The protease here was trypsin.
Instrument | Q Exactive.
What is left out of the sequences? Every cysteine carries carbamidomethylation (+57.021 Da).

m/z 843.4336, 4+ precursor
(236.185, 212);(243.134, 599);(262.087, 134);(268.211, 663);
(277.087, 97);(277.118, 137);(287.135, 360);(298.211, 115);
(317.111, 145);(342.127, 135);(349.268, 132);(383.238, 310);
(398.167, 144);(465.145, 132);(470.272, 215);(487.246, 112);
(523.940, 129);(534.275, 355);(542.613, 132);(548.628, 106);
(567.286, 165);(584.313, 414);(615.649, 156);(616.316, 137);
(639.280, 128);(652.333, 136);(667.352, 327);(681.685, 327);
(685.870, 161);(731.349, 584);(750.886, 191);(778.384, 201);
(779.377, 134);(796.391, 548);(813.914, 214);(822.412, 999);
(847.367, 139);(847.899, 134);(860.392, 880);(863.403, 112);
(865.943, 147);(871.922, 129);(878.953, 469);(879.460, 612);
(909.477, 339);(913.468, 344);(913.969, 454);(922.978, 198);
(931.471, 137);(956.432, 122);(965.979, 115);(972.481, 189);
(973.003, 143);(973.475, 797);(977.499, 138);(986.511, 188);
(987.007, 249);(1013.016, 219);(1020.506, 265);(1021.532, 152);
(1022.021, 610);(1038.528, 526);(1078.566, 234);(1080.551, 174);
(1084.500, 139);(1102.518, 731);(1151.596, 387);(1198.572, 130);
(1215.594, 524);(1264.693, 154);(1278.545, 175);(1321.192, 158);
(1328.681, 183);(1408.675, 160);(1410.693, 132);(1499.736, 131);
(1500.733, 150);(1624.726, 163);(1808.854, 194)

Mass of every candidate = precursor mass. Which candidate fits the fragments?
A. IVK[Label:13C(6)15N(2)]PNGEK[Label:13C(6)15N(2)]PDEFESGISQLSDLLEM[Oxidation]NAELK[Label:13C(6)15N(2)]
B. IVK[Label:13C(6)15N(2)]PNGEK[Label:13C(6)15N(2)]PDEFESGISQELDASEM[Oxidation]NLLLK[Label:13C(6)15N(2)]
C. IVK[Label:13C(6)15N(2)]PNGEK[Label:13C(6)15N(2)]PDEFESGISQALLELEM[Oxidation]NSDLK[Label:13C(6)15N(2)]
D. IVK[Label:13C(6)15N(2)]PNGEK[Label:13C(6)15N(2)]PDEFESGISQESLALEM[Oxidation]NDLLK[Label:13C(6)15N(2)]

The answer is C, IVK[Label:13C(6)15N(2)]PNGEK[Label:13C(6)15N(2)]PDEFESGISQALLELEM[Oxidation]NSDLK[Label:13C(6)15N(2)]. Totals of matched b and y ions: 6 for A, 6 for B, 19 for C and 6 for D.

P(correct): 99%
What each peak is: 822.412 [b15^2], 860.392 [y7], 973.475 [y8], 1102.518 [y9], 268.211 [y2], 879.460 [b16^2+i], 1022.021 [b19^2], 243.134 [internal LE], 731.349 [y6], 796.391 [y7-64], 1215.594 [y10], 878.953 [b16^2], 913.969 [b17-17^2], 584.313 [y5], 287.135 [internal SQA], 534.275 [internal PNGEK[Label:13C(6)15N(2)]], 913.468 [b17-18^2], 909.477 [y8-64], 681.685 [b19^3], 667.352 [y6-64], 383.238 [y3], 987.007 [b18^2+i], 1078.566 [b20^2], 1013.016 [b19-18^2], 470.272 [y4], 236.185 [internal VK[Label:13C(6)15N(2)]], 986.511 [b18^2], 1328.681 [y11], 567.286 [y5-17], 685.870 [b12^2], 1264.693 [y11-64], 317.111 [internal NSD], 398.167 [internal PNGE], 1084.500 [y9-18], 977.499 [b18-18^2], 277.118 [internal EF], 342.127 [internal PDE], 262.087 [internal M[Oxidation]N], 349.268 [b3], 1198.572 [y10-17], 298.211 [internal ALL], 487.246 [y8^2], 277.087 [internal EM[Oxidation]]